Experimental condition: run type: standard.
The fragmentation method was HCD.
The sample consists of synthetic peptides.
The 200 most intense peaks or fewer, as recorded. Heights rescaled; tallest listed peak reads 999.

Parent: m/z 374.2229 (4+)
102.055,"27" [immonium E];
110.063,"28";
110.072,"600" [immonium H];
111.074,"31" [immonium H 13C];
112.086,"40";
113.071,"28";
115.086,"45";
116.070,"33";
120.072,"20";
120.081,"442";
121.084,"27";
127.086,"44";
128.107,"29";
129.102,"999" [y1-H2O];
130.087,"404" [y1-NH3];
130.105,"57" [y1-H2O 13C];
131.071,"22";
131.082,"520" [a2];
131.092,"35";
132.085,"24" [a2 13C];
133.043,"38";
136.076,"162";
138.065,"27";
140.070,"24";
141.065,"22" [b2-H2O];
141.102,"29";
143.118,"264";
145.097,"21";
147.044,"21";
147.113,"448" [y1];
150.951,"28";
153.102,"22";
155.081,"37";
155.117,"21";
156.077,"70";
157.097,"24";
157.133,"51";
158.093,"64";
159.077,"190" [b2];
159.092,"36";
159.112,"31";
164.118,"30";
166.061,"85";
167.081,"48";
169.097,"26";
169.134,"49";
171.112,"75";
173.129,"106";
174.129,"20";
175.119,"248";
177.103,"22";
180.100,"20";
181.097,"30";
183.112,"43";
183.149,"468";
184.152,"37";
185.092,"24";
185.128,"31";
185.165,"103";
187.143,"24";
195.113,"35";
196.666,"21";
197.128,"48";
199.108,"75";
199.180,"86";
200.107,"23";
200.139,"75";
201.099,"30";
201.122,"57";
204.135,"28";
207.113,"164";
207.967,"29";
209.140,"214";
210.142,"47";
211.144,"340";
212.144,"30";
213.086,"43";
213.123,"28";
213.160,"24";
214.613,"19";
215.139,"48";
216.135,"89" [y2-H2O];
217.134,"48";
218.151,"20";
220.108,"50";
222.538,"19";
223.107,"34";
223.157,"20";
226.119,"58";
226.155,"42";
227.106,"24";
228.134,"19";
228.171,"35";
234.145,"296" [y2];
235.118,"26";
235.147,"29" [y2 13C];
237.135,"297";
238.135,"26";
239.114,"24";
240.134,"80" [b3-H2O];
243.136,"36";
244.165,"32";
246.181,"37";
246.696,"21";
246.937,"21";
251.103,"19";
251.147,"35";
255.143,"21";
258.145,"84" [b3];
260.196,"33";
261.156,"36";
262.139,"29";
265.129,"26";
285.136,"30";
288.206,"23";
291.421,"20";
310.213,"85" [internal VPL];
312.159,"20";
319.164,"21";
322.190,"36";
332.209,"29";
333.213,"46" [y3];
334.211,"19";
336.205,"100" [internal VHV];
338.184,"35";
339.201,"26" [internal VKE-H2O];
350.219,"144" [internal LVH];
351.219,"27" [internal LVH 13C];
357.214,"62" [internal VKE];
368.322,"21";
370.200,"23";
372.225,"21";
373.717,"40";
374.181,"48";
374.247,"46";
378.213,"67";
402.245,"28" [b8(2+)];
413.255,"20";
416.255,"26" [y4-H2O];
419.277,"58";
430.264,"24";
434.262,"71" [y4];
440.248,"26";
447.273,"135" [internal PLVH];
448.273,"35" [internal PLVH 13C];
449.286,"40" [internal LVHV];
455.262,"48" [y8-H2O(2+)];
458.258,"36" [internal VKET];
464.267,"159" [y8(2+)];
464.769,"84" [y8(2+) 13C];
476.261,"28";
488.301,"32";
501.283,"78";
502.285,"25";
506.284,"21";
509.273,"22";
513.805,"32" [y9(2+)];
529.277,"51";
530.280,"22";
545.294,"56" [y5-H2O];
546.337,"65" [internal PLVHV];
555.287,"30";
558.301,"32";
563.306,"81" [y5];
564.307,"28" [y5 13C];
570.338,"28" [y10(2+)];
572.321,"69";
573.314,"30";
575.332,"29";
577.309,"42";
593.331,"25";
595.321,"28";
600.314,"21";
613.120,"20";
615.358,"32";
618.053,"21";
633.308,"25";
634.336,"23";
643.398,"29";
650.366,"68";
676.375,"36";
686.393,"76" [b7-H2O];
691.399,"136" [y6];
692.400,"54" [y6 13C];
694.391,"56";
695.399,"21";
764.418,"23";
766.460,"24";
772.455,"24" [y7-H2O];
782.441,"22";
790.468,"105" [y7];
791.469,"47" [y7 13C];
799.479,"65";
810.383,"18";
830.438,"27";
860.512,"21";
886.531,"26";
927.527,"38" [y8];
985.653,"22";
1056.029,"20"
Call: SAVPLVHVKETVSK
Confidence in the match: 0.99
Monoisotopic mass: 1492.8613 Da; Precursor mass error: +0.8 ppm; Share of listed intensity explained: 43%; Order taken from the database: S1-A2